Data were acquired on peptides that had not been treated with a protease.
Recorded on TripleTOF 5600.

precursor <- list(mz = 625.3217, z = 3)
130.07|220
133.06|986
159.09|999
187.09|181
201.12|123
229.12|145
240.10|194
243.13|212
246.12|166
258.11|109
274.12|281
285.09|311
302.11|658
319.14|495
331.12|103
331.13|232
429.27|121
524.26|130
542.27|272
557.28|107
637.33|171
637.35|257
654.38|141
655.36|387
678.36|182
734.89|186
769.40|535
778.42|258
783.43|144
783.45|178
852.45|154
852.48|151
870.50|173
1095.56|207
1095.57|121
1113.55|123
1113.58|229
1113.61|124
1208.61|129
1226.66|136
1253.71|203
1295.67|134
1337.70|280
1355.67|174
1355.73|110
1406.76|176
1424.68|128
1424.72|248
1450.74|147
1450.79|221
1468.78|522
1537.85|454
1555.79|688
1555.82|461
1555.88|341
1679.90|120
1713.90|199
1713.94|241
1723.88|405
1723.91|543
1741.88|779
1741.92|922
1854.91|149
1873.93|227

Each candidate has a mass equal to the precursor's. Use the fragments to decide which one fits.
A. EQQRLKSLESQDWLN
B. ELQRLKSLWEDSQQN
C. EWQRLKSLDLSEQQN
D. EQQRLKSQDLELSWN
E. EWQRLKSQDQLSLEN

Chosen: D (EQQRLKSQDLELSWN). Matched b and y ions by option: 7 for A, 3 for B, 2 for C, 17 for D and 2 for E.

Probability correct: 99%
Fragment annotation: 133.06 = y1 | 319.14 = y2 | 258.11 = b2 | 542.27 = b4 | 655.36 = b5 | 783.45 = b6 | 870.50 = b7 | 1113.58 = b9 | 557.28 = b9++ | 1226.66 = b10 | 1355.67 = b11 | 678.36 = b11++ | 1468.78 = b12 | 734.89 = b12++ | 1555.82 = b13 | 778.42 = b13++ | 1741.88 = b14 | 302.11 = y2-NH3 | 240.10 = b2-H2O | 524.26 = b4-H2O | 637.35 = b5-H2O | 852.48 = b7-H2O | 1095.56 = b9-H2O | 1208.61 = b10-H2O | 1337.70 = b11-H2O | 1450.74 = b12-H2O | 1537.85 = b13-H2O | 769.40 = b13-H2O++ | 1723.88 = b14-H2O | 1713.90 = a14 | 1873.93 = prec | 201.12 = internal LS | 229.12 = internal DL | 243.13 = internal LE | 246.12 = internal SW-CO | 274.12 = internal SW | 331.13 = internal SQD | 159.09 = immonium W